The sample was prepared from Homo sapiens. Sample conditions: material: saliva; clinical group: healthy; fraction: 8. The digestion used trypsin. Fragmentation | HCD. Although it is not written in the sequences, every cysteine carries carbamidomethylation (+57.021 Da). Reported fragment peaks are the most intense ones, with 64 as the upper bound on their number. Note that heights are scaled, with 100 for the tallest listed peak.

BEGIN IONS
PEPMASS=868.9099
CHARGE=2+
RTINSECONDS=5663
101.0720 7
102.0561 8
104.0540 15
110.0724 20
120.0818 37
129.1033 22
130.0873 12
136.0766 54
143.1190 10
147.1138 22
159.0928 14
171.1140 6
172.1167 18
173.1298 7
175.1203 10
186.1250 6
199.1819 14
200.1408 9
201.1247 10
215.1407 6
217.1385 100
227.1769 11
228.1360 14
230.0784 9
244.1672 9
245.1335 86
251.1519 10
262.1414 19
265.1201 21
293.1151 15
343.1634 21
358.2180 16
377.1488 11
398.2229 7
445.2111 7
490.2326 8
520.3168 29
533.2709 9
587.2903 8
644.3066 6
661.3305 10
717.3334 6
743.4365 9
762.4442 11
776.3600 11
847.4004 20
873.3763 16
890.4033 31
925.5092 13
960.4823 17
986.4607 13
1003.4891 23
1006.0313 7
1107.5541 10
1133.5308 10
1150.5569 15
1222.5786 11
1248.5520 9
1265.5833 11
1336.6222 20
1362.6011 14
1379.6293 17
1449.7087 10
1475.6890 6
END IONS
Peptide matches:
1) MLLNDFLNDQN[Deamidated]RDK (0.80)
2) MLLNDFLNDQ[Deamidated]NRDK (0.05)
From protein: Hydroxymethylglutaryl-CoA synthase, cytoplasmic (HMGCS1, Q01581); Position in protein: 278-291; Protein's organism: Homo sapiens; Observed mass: 1735.805 Da
Peak assignments (first sequence): 147.11 y1 | 262.14 y2 | 533.27 y4 | 661.33 y5 | 776.36 y6 | 890.40 y7 | 1003.49 y8 | 1150.56 y9 | 1265.58 y10 | 1379.63 y11 | 245.13 b2 | 358.22 b3 | 587.29 b5 | 129.10 y1-H2O | 130.09 y1-NH3 | 644.31 y5-NH3 | 873.38 y7-NH3 | 986.46 y8-NH3 | 1133.53 y9-NH3 | 1248.55 y10-NH3 | 1362.60 y11-NH3 | 717.33 b6-NH3 | 217.14 a2 | 199.18 int. LL-CO | 200.14 int. LN-CO | 227.18 int. LL | 228.14 int. LN | 230.08 int. ND | 343.16 int. LND | 377.15 int. NDF | 490.23 int. LNDF | 101.07 imm Q | 104.05 imm M | 120.08 imm F